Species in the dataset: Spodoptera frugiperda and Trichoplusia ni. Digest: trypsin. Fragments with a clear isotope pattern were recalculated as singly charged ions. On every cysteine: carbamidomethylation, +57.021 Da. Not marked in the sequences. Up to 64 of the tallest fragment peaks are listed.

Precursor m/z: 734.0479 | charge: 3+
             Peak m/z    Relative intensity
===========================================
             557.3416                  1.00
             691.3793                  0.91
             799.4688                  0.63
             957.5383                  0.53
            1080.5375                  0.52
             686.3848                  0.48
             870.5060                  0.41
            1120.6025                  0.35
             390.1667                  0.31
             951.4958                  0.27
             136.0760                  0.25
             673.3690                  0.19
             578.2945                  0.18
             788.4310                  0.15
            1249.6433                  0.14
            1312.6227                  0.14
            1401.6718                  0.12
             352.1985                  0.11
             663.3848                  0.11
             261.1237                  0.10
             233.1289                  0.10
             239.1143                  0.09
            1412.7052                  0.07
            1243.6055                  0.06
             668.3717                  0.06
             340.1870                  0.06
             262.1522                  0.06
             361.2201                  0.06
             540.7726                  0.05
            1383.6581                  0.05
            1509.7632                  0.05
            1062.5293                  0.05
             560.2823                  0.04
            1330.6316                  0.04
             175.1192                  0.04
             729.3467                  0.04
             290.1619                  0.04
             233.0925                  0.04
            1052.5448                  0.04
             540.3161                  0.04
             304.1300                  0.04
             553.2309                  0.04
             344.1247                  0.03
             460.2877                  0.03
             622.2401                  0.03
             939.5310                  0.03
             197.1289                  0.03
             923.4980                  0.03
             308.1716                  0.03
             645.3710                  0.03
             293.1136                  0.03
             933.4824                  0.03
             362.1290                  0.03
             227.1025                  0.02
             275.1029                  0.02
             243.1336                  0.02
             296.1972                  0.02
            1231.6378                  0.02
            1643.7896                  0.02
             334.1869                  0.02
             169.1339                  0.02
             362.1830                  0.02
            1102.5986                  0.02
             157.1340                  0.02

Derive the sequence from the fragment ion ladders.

The precursor sits at m/z 734.0479 with charge 3+, so the neutral mass is 2199.122 Da.

y-ion ladder, read starting at the C-terminus, from H2O plus a proton (19.018):
y1 175.1192: +156.1014 = R
y2 262.1522: +87.0330 = S
y3 361.2201: +99.0679 = V
y4 460.2877: +99.0676 = V
y5 557.3416: +97.0539 = P
y6 686.3848: +129.0432 = E
y7 799.4688: +113.0840 = L/I
y8 870.5060: +71.0372 = A
y9 957.5383: +87.0323 = S
y10 1120.6025: +163.0642 = Y
y11 1249.6433: +129.0408 = E
y12 1412.7052: +163.0619 = Y
y13 1509.7632: +97.0580 = P
Delta (MH+ - last y): 690.37 = an open gap

Series: b; read from: N-terminus; start: a proton (1.007):
b2 239.1143: +238.1070 = a gap that could be H + T
b3 352.1985: +113.0842 = L/I
b5 578.2945: +226.0960 = a gap that could be E + P
b6 691.3793: +113.0848 = L/I
b7 788.4310: +97.0517 = P
b8 951.4958: +163.0648 = Y
b9 1080.5375: +129.0417 = E
b10 1243.6055: +163.0680 = Y
b11 1330.6316: +87.0261 = S
b12 1401.6718: +71.0402 = A
b14 1643.7896: +242.1178 = a gap that could be E + L/I, or N + Q

That gives [gap 238.1070]L[gap 226.0960]LPYEYSALEPVVSR; these steps do not settle the rest. Any L could be I.

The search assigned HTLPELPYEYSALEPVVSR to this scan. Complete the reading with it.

238.1070: HT, 238.107 by calculation
226.0960: PE, 226.095 by calculation
The peptide's calculated mass is 2199.121 Da.

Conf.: almost certain, 99%
Fragment assignments: 175.1192 y1, 262.1522 y2, 361.2201 y3, 460.2877 y4, 557.3416 y5, 686.3848 y6, 799.4688 y7, 870.5060 y8, 957.5383 y9, 1120.6025 y10, 1249.6433 y11, 1412.7052 y12, 1509.7632 y13, 239.1143 b2, 352.1985 b3, 578.2945 b5, 691.3793 b6, 788.4310 b7, 951.4958 b8, 1080.5375 b9, 540.7726 b9++, 1243.6055 b10, 1330.6316 b11, 1401.6718 b12, 1643.7896 b14, 540.3161 y5-NH3, 668.3717 y6-H2O, 939.5310 y9-H2O, 1102.5986 y10-H2O, 1231.6378 y11-H2O, 334.1869 b3-H2O, 560.2823 b5-H2O, 673.3690 b6-H2O, 933.4824 b8-H2O, 1062.5293 b9-H2O, 1312.6227 b11-H2O, 1383.6581 b12-H2O, 663.3848 a6, 923.4980 a8, 1052.5448 a9, 169.1339 internal PV-CO, 197.1289 internal PV, 227.1025 internal PE, 233.1289 internal PY-CO, 243.1336 internal EL, 261.1237 internal PY, 275.1029 internal YE-H2O, 293.1136 internal YE, 296.1972 internal PVV, 340.1870 internal LPE, 390.1667 internal PYE, 553.2309 internal PYEY, 729.3467 internal PELPYE, 136.0760 Imm-Y